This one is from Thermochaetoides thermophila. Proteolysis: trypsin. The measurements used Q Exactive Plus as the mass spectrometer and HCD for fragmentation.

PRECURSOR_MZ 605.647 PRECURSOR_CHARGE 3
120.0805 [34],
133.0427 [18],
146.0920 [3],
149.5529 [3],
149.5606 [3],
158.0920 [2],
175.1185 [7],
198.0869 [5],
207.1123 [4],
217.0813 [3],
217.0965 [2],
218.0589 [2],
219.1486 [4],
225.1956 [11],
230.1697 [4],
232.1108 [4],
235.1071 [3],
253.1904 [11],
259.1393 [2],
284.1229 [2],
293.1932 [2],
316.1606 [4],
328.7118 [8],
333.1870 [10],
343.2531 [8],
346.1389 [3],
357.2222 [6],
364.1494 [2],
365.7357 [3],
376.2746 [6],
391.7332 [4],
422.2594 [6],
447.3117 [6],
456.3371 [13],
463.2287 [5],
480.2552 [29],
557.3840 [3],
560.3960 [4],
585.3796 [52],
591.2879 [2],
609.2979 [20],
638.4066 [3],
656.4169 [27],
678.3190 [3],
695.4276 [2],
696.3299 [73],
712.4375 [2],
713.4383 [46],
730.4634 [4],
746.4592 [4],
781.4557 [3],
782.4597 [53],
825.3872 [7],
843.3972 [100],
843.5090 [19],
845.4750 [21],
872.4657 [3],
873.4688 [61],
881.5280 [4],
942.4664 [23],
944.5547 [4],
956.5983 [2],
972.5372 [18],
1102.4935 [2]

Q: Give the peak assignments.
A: y7 (843.3972) | y6 (696.3299) | b6 (873.4688) | b3 (585.3796) | b5 (713.4383) | Imm-F (120.0805) | y4 (480.2552) | b4 (656.4169) | y8 (942.4664) | a6 (845.4750) | y5 (609.2979) | b7 (972.5372) | Imm-C(cam) (133.0427) | b2 (456.3371) | y3 (333.1870) | b1 (343.2531) | y7-18 (825.3872) | y1 (175.1185) | y4-17 (463.2287) | cleaved tag (230.1697) | y3-17 (316.1606) | internal FS-28 (207.1123) | y6-18 (678.3190) | internal FS (235.1071) | internal FSE-18 (346.1389) | a3 (557.3840) | b4-18 (638.4066) | internal SE (217.0813) | y1-17 (158.0920) | internal FSE (364.1494) | internal GC(+57.02) (218.0589) | internal FS-18 (217.0965) | b5-18 (695.4276) | y5-18 (591.2879) | y9 (1102.4935) | y2-17 (259.1393)

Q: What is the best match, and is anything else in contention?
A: (+229.16)-LLEAGC(+57.02)VFSEFGTR
Confidence: high